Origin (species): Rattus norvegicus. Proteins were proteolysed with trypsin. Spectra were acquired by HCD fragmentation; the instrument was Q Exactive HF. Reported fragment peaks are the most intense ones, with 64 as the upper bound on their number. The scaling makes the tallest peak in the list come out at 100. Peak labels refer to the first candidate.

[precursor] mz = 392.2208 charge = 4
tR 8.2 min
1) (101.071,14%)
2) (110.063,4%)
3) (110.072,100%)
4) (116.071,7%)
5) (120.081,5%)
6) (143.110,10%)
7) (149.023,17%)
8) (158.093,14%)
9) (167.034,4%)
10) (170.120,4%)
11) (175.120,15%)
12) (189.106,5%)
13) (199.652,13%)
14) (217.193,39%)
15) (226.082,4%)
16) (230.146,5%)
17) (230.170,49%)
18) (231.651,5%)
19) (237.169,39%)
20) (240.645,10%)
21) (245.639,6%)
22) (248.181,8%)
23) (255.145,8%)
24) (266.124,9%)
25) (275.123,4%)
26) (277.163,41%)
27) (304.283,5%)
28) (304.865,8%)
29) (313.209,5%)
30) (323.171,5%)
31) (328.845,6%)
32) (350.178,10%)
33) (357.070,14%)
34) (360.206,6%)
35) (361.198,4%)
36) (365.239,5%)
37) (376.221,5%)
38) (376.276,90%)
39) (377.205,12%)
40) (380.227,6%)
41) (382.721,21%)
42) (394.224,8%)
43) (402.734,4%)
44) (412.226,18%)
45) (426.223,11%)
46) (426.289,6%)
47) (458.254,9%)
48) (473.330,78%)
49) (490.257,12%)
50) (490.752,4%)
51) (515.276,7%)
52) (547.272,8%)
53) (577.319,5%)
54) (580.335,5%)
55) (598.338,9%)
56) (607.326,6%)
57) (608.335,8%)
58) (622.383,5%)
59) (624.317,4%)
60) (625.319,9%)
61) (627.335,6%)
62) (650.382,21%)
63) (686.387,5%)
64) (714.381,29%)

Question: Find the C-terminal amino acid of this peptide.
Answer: Lysine, written K.

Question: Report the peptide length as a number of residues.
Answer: Residues: 9.

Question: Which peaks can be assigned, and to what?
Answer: {"376.276": "y1 +K(tmt)", "473.330": "y2 +P", "237.169": "y2++", "377.205": "b1 +(tmt)-M(ox)", "577.319": "b3 +IS", "714.381": "b4 +H", "426.223": "b5++ +H", "490.257": "b6++ +Q", "547.272": "b7++ +N", "426.289": "b2-CH4SO", "650.382": "b4-CH4SO", "686.387": "a4", "376.221": "precursor-CH4SO++++", "266.124": "HQ internal", "275.123": "HH internal", "101.071": "immonium Q", "110.072": "immonium H", "230.170": "intact tag"}

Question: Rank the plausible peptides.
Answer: (tmt)-M(ox)ISHHQNPK(tmt)
Match probability: 99%

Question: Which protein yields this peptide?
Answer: NADH-ubiquinone oxidoreductase chain 2 (ND2, Q5UAJ8), residues 313 to 321.

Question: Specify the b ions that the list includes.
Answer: b1, b3, b4, b5, b6 and b7.

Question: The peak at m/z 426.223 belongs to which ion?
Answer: The peak at m/z 426.223 belongs to b5++, i.e. the first 5 residues (MISHH), charge 2+.